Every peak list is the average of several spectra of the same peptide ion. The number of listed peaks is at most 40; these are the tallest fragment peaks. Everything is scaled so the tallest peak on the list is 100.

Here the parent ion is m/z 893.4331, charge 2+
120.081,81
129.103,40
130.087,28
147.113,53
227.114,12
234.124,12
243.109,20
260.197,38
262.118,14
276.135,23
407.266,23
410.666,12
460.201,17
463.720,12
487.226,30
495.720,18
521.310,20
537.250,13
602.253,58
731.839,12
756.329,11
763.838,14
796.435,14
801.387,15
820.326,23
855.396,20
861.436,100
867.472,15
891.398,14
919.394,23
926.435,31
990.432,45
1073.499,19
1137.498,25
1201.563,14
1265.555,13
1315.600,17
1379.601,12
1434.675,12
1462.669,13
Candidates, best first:
1) SRQDDAM[+15.9949]VAFQNFIK	secure, 99%
Mods: oxidation on M7
Formula: C77H120N22O25S
Source protein: Cell division coordinator CpoB (cpoB, P45955)
Organism: Escherichia coli
Assignments:
120.081,81 imm F
129.103,40 y1-H2O
130.087,28 y1-NH3
147.113,53 y1
227.114,12 b2-NH3
234.124,12 int. NF-CO
243.109,20 int. QN
260.197,38 y2
262.118,14 int. NF
276.135,23 int. FQ
407.266,23 y3
410.666,12 b7(2+)
460.201,17 b8(2+)
463.720,12 unknown
487.226,30 b4
495.720,18 b9(2+)
521.310,20 y4
537.250,13 int. FQNF
602.253,58 b5
731.839,12 unknown
756.329,11 b7-CH4SO
763.838,14 b13(2+)
796.435,14 y6
801.387,15 unknown
820.326,23 b7
855.396,20 b8-CH4SO
861.436,100 prec-CH4SO(2+)
867.472,15 y7
891.398,14 a8
919.394,23 b8
926.435,31 b9-CH4SO
990.432,45 b9
1073.499,19 b10-CH4SO
1137.498,25 b10
1201.563,14 b11-CH4SO
1265.555,13 b11
1315.600,17 b12-CH4SO
1379.601,12 b12
1434.675,12 unknown
1462.669,13 b13-CH4SO

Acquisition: Taxon: Escherichia coli. Fragmentation used: HCD.